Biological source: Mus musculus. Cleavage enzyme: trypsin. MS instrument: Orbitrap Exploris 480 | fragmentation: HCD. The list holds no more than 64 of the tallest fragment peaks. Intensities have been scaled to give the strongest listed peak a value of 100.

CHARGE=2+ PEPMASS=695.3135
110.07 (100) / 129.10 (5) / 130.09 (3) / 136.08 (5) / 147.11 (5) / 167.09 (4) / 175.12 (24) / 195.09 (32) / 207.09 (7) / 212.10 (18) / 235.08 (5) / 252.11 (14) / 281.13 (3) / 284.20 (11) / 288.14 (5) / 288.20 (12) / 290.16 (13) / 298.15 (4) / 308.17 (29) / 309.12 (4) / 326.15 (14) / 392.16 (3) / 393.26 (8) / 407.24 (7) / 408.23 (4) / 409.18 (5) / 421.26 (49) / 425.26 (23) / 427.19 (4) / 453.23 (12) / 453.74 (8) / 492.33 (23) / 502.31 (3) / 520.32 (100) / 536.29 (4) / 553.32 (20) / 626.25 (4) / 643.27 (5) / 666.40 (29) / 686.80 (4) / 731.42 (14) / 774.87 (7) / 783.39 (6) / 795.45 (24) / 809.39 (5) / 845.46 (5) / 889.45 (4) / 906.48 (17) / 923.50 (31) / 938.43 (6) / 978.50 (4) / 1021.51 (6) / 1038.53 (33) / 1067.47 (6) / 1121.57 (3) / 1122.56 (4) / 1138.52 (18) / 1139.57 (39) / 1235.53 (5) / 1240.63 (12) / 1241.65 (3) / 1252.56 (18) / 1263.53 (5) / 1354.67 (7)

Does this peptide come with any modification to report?
Negative.

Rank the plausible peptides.
1. HNAEELQDFMR - 99%

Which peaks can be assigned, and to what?
  110.07 immonium H
  175.12 y(1)
  235.08 b(2)-NH3
  252.11 b(2)
  453.23 y(3)
  686.80 p-NH3^2
  809.39 y(6)
  938.43 y(7)
  1067.47 y(8)
  1138.52 y(9)
  1235.53 y(10)-NH3
  1252.56 y(10)
Probably co-isolated: HGLLVPNNTTDQELQHIR, charge 3, m/z 695.70; its peaks: b(2) 195.09, y(2) 288.20, b(3) 308.17, b(4) 421.26, y(3) 425.26, b(5) 520.32, y(4) 553.32, y(5) 666.40, b(7) 731.42, y(6) 795.45, b(8) 845.46, y(7) 923.50, y(8) 1038.53, y(9) 1139.57, y(10) 1240.63, y(11) 1354.67